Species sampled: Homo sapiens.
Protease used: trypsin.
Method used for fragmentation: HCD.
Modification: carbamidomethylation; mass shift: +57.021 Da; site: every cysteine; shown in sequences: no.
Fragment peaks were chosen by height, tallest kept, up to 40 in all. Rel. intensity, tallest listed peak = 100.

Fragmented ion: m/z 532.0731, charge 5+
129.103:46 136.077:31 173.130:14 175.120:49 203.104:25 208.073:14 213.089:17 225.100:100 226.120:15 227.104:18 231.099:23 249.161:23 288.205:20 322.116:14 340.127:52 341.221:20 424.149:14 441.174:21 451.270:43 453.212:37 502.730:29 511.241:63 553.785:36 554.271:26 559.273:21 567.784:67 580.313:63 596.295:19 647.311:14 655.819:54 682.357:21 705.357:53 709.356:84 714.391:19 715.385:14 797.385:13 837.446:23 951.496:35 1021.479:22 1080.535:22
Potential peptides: {"SHDLKPN(deam)GGNILVTEENKEEYIR": "probable", "SHDLKPNGGN(deam)ILVTEENKEEYIR": "unlikely"}
The fragments leave the site open.
Calculated monoisotopic mass: 2655.3140 Da
Observed mass: 2655.329 Da
Fragment matches for the leading candidate: imm. Y (136.077), y1 (175.120), int TE-CO (203.104), int PN(deam) (213.089), b2 (225.100), int TE (231.099), y2 (288.205), b3-H2O (322.116), b3 (340.127), int NIL (341.221), int PN(deam)GGN (441.174), y3 (451.270), b4 (453.212), b10-NH3^2+ (502.730), b10^2+ (511.241), b11-NH3^2+ (559.273), b11^2+ (567.784), y4 (580.313), y9-H2O^2+ (596.295), y10-NH3^2+ (647.311), y10^2+ (655.819), y11^2+ (705.357), y5 (709.356), b14-H2O^2+ (715.385), y6 (837.446), y7 (951.496), b10 (1021.479), y8 (1080.535)